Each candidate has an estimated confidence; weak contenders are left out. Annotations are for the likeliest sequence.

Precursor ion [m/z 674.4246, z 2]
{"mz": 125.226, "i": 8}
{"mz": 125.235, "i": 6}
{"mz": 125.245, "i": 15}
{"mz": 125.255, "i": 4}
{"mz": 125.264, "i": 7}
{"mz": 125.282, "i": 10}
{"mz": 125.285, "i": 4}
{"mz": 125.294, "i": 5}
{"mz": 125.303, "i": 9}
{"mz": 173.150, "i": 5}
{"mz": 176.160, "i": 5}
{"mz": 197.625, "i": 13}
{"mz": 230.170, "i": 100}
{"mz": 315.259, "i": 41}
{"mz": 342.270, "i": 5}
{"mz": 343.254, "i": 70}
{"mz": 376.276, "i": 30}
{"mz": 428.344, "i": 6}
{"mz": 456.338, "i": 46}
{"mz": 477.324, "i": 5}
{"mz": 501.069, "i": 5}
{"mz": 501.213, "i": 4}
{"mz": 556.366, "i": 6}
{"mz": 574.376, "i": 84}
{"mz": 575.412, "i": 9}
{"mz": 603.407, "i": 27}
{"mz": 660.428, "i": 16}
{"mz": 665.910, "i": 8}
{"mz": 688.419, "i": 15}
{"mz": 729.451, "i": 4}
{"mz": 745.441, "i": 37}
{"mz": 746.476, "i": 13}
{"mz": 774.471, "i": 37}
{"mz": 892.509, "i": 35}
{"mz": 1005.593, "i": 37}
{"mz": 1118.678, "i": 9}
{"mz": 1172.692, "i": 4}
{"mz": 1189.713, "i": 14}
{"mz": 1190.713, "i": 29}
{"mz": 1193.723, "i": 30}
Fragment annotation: 376.276 is y1, 477.324 is y2, 574.376 is y3, 688.419 is y4, 745.441 is y5, 892.509 is y6, 1005.593 is y7, 343.254 is b1, 456.338 is b2, 603.407 is b3, 660.428 is b4, 774.471 is b5, 556.366 is y3-H2O, 315.259 is a1, 428.344 is a2, 575.412 is a3, 746.476 is a5, 665.910 is parent-NH3++, 230.170 is cleaved tag
Proposed peptides: {"(+229.16)-ILFGNPTK(+229.16)": "99%"}
Molecular formula: C58[13C]8H108N12[15N]2O15 | Calculated mass: 1346.8328 Da | Mass error: +1.4 ppm | Cleavages seen: 7 of 7 | From protein: Ureidopropionase, beta (UPB1, A0A8C5D7B5) | Taxon: Gadus morhua | Observed mass: 1346.835 Da | Order taken from the database: none

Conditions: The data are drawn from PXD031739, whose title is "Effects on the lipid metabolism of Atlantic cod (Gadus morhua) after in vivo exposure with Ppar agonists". Source species: Gadus morhua. Recorded for this sample: material: liver. Digestion of the proteins employed trypsin. Fragmentation by HCD; spectra measured on Q Exactive.